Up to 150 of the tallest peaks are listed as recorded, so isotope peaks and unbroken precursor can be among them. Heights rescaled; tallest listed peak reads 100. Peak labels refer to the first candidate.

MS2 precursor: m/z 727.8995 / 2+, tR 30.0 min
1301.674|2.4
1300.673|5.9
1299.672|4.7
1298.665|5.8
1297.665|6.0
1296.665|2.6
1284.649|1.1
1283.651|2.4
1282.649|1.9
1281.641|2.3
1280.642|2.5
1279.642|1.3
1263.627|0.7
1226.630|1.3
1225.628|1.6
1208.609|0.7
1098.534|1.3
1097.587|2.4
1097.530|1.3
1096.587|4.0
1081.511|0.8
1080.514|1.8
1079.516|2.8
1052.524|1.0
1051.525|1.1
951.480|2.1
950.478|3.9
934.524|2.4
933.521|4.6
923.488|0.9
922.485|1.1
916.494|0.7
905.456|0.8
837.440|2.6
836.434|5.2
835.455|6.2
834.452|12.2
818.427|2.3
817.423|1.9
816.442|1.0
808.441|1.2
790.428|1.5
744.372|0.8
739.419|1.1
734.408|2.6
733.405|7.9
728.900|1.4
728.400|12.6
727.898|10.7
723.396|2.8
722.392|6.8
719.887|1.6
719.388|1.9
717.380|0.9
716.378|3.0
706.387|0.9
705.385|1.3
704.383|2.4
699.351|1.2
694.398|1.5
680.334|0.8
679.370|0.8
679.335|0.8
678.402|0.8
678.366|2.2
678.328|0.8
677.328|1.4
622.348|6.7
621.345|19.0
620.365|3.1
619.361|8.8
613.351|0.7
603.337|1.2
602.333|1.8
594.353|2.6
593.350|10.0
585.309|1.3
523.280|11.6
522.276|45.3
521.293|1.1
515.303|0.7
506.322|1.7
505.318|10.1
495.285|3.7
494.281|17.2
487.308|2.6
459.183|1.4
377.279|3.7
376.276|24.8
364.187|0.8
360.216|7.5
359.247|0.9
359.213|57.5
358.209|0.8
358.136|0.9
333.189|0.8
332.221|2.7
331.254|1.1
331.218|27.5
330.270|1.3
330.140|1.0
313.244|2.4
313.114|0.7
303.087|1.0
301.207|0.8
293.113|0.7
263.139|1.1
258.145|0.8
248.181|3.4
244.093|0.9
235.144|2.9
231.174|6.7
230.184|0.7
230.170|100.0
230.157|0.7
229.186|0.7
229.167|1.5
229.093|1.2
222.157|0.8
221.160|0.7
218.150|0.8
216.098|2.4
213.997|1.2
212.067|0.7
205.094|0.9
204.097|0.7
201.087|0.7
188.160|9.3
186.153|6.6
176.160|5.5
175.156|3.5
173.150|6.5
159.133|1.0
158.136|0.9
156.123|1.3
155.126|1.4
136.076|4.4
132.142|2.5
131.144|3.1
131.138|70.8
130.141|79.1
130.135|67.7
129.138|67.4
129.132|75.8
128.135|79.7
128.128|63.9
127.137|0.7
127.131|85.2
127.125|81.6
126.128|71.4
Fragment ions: reporter = 126.128 | reporter = 127.125 | reporter = 127.131 | reporter = 127.137 | reporter = 128.128 | reporter = 128.135 | reporter = 129.132 | reporter = 129.138 | reporter = 130.135 | reporter = 130.141 | reporter = 131.138 | reporter = 131.144 | reporter+i = 132.142 | Y immonium = 136.076 | int(TN) = 216.098 | int(NN) = 229.093 | cleaved tag = 230.170 | cleaved tag+i = 231.174 | int(YV-CO) = 235.144 | int(NE) = 244.093 | int(YV) = 263.139 | int(TNN) = 330.140 | a1 = 331.218 | a1+i = 332.221 | int(NNE) = 358.136 | b1 = 359.213 | y1-NH3 = 359.247 | b1+i = 360.216 | int(YVT) = 364.187 | y1 = 376.276 | y1+i = 377.279 | int(TNNE) = 459.183 | y2-H2O = 487.308 | a2 = 494.281 | a2+i = 495.285 | y2 = 505.318 | y2+i = 506.322 | b2 = 522.276 | b2+i = 523.280 | a3 = 593.350 | a3+i = 594.353 | y3-NH3 = 602.333 | y3-NH3+i = 603.337 | y3 = 619.361 | y3+i = 620.365 | b3 = 621.345 | b3+i = 622.348 | a4 = 694.398 | b4-H2O = 704.383 | b4-H2O+i = 705.385 | b4-H2O+2i = 706.387 | y4-NH3 = 716.378 | y4-NH3+i = 717.380 | prec-NH3²⁺ = 719.388 | prec-NH3²⁺+i = 719.887 | b4 = 722.392 | b4+i = 723.396 | prec²⁺ = 727.898 | prec²⁺+i = 728.400 | prec²⁺+2i = 728.900 | y4 = 733.405 | y4+i = 734.408 | a5 = 808.441 | y5-H2O = 816.442 | y5-NH3 = 817.423 | b5-H2O = 818.427 | y5 = 834.452 | y5+i = 835.455 | b5 = 836.434 | b5+i = 837.440 | y6-NH3 = 916.494 | a6 = 922.485 | a6+i = 923.488 | y6 = 933.521 | y6+i = 934.524 | b6 = 950.478 | b6+i = 951.480 | a7 = 1051.525 | a7+i = 1052.524 | b7 = 1079.516 | b7+i = 1080.514 | b7+2i = 1081.511 | y7 = 1096.587 | y7+i = 1097.587
Candidate: [TMT6plex]-EYVTNNEK[TMT6plex]
Posterior probability: 99%
Elemental formula: C58[13C]8H105N13[15N]2O21 | Monoisotopic mass: 1453.7819 Da | Bond coverage: 7 of 7 | Source protein: threonine--tRNA ligase (PF3D7_1126000, Q8IIA4) | Residues: 788-795 | Neutral mass: 1453.784 Da | Stretches of unproven order: none

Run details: Sampled organism(s): Plasmodium falciparum. Conditions of this sample: run type: fraction series; material: live cells; treatment: SC83288 dose series and vehicle (DMSO); thermal challenge temperature: 37 °C; TMT channels: 10-point SC83288 concentration range and DMSO; fraction: 8. Enzyme: trypsin. Instrument used: Q Exactive. Fragmentation used: HCD.